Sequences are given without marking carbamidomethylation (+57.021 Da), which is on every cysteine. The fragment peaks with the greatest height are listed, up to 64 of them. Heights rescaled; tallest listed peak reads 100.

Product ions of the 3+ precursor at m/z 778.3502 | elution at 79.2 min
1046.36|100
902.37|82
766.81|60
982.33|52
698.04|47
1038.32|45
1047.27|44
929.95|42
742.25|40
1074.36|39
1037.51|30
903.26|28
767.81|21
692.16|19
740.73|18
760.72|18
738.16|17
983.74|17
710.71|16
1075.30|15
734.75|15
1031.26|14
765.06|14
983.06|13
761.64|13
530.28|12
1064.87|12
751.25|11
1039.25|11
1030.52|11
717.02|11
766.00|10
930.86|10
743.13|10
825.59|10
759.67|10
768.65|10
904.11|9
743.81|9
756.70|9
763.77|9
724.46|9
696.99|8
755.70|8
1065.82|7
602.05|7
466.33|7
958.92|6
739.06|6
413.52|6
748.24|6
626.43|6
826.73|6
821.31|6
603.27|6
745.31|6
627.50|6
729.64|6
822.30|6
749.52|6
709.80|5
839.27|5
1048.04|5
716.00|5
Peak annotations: no assignments
Ranking: no reliable match

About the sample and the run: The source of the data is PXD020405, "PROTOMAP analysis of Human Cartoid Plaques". The material is from Homo sapiens. Recorded for this sample: material: carotid atherosclerotic plaque tissue; clinical group: carotid atherosclerosis; method: SDS-PAGE in-gel tryptic digest, label-free LC-MS/MS; fraction: gel band 3. Digestion enzyme: trypsin. Frag. method: CID. Fragment masses are of low resolution, good to about 0.5 m/z.